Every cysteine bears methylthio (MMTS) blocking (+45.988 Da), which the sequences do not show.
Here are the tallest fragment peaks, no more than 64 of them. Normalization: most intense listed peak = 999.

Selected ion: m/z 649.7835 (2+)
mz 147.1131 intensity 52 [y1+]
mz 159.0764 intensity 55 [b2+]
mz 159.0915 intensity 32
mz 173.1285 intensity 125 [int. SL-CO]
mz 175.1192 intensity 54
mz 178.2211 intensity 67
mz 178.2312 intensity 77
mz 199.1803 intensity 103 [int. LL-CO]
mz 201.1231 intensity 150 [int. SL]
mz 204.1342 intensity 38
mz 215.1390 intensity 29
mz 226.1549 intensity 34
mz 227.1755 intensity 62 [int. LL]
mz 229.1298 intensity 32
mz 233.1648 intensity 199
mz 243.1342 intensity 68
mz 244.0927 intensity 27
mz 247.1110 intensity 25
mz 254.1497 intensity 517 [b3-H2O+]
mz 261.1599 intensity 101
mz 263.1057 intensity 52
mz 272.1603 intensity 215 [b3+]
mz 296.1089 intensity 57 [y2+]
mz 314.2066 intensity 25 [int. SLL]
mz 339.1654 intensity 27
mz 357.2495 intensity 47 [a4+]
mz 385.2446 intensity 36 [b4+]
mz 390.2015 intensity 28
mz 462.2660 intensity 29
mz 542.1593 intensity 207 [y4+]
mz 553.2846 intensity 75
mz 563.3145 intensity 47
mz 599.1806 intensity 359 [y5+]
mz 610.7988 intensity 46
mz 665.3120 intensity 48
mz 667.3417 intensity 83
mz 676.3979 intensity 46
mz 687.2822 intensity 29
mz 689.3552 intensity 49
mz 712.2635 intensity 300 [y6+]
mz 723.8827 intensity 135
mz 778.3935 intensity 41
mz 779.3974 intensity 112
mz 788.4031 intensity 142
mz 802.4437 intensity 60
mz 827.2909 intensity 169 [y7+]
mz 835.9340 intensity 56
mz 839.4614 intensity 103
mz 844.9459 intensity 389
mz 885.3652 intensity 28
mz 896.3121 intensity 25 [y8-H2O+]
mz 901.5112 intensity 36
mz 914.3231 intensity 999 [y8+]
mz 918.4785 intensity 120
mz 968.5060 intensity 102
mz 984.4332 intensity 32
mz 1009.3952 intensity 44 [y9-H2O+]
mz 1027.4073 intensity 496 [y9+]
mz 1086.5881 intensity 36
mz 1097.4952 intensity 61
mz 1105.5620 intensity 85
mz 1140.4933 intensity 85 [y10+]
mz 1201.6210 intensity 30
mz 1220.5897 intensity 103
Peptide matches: {"ASLLSDLGPCCK": 0.99}
Modified residues: only the fixed ones | Elemental formula: C52H91N13O17S4 | Calculated monoisotopic mass: 1297.5539 Da | Precursor error: -1.1 ppm | Matched intensity: 58% | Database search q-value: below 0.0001 | From protein: Zinc finger CCCH domain-containing protein 13 (Zc3h13, E9Q784) | Species: Mus musculus | Neutral mass: 1297.552 Da | Order not shown by the fragments: A1-S2, P9-C10
Likely co-fragmented peptide: LFLELLDHEYLTSTVR [z=3] - y1+ 175.1192, b2+ 261.1599, y4+ 462.2660, y5+ 563.3145, y6+ 676.3979, y7+ 839.4614, y8+ 968.5060, y9+ 1105.5620, y10+ 1220.5897

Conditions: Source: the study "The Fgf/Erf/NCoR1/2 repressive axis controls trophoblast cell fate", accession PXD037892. Sample source (organism): Mus musculus. Sample details: strain: TSGFP trophoblast stem cell line; material: trophoblast stem cells; genotype: Tbl1x-3xFlag overexpression; treatment: PD0325901; dose: 3 µM; extract: anti-FLAG co-immunoprecipitation of nuclear extract, on-bead digest; method: Orbitrap Fusion Lumos. The proteins were cleaved with trypsin. Precursors were fragmented using HCD.